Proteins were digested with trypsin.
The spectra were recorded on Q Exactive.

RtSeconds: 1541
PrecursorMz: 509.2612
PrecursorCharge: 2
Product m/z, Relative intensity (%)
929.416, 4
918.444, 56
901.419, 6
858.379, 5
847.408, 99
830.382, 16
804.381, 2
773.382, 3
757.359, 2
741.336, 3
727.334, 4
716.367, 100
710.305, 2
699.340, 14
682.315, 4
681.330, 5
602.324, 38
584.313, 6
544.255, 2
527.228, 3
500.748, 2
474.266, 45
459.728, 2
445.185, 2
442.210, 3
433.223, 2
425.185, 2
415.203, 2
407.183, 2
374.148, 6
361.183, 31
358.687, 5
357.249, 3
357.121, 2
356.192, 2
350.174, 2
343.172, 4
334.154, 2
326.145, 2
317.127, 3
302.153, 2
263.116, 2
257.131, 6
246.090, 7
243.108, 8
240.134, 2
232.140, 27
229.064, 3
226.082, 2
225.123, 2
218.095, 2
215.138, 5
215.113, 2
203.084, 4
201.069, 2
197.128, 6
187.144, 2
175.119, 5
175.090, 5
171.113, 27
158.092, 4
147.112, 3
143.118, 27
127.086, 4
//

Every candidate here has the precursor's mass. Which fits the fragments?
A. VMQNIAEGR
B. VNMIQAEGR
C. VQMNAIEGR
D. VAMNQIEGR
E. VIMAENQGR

Result: D, VAMNQIEGR. Match counts for b and y ions: 5 for A, 5 for B, 7 for C, 13 for D and 4 for E.

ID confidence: firm, 99%
Peaks accounted for: 175.12 y1+ | 232.14 y2+ | 361.18 y3+ | 474.27 y4+ | 602.32 y5+ | 716.37 y6+ | 358.69 y6++ | 847.41 y7+ | 918.44 y8+ | 459.73 y8++ | 171.11 b2+ | 302.15 b3+ | 544.26 b5+ | 158.09 y1-NH3+ | 215.11 y2-NH3+ | 343.17 y3-H2O+ | 584.31 y5-H2O+ | 699.34 y6-NH3+ | 350.17 y6-NH3++ | 830.38 y7-NH3+ | 415.20 y7-H2O++ | 901.42 y8-NH3+ | 527.23 b5-NH3+ | 143.12 a2+ | 500.75 precursor-NH3++ | 175.09 internal AM-CO | 203.08 internal AM | 218.10 internal MN-CO | 243.11 internal NQ | 246.09 internal MN | 317.13 internal AMN | 356.19 internal NQI | 374.15 internal MNQ | 445.19 internal AMNQ